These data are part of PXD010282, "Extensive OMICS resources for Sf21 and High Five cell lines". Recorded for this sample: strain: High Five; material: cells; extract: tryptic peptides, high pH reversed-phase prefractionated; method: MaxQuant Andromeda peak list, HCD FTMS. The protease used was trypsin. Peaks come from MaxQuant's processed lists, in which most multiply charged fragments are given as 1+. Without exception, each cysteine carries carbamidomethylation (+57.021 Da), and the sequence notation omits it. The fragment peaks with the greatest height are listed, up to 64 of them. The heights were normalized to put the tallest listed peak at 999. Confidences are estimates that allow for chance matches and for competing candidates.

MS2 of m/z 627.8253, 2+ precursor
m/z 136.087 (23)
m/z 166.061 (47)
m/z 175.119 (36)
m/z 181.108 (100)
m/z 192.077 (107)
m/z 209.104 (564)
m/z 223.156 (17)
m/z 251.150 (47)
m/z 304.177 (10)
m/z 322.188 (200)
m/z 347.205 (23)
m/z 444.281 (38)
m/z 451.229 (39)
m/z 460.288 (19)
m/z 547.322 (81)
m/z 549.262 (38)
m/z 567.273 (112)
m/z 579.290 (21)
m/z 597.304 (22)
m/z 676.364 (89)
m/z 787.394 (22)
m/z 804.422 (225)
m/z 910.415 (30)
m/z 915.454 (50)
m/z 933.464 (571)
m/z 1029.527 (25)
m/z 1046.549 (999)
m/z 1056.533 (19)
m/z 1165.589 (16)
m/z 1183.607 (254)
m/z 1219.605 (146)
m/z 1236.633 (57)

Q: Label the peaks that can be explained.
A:
| m/z | ion |
|---|---|
| 175.119 | y1 |
| 347.205 | y3 |
| 460.288 | y4 |
| 547.322 | y5 |
| 676.364 | y6 |
| 804.422 | y7 |
| 933.464 | y8 |
| 1046.549 | y9 |
| 1183.607 | y10 |
| 209.104 | b2 |
| 322.188 | b3 |
| 451.229 | b4 |
| 579.290 | b5 |
| 787.394 | y7-NH3 |
| 915.454 | y8-H2O |
| 1029.527 | y9-NH3 |
| 1165.589 | y10-H2O |
| 304.177 | b3-H2O |
| 181.108 | a2 |
| 223.156 | int(HL-CO) |
| 251.150 | int(HL) |

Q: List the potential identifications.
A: AHLEQESLATR
Confidence: very strong

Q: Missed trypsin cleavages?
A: No missed cleavages.